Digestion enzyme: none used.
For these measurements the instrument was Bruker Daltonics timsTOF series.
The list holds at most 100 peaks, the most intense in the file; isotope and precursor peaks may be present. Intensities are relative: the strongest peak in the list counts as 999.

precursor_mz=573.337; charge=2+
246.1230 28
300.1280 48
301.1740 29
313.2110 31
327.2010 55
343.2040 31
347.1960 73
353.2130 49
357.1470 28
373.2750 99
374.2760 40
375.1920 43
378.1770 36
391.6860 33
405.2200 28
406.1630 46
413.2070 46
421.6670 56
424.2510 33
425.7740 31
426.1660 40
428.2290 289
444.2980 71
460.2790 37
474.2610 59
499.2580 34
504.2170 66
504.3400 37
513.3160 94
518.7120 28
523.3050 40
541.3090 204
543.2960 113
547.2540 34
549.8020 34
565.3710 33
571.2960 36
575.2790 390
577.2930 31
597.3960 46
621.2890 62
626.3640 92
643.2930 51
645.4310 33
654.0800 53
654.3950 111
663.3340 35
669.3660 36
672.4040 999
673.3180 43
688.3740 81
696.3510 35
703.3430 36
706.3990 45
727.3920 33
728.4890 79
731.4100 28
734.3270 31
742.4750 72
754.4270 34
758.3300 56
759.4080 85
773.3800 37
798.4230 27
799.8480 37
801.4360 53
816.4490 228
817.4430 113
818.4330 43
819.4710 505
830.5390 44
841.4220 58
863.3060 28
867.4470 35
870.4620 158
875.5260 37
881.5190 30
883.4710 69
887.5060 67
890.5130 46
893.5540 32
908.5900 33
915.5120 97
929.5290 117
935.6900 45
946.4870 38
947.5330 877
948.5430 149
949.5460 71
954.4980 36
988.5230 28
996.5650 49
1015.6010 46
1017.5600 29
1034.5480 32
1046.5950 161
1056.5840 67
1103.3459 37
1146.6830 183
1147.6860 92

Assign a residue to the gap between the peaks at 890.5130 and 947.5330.
The distance between the peaks is 57.0200, which fits the residue mass of glycine (G), 57.0215.

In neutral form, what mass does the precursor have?
The expression (m/z − 1.00728) × 2 evaluates to 1144.659 Da.

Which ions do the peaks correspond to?
b4 327.20; y3 373.28; y3 13C 374.28; PMAK internal 428.23; y4 444.30; b5 474.26; b10-NH3^2+ 499.26; PMAKL internal 541.31; y6 672.40; b8 773.38; y7 819.47; b9-H2O 883.47; y8 890.51; y9 947.53; y9 13C 948.54; y9 13C2 949.55; b10-H2O 996.57; y10 1046.60

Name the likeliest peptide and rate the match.
VVGAFPMAKLL, probability 99%

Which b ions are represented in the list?
b4, b5 and b8.

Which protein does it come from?
Optic atrophy 3 protein (OPA3, Q9H6K4), residues 2 to 12.

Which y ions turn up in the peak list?
y3, y4, y6, y7, y8, y9 and y10.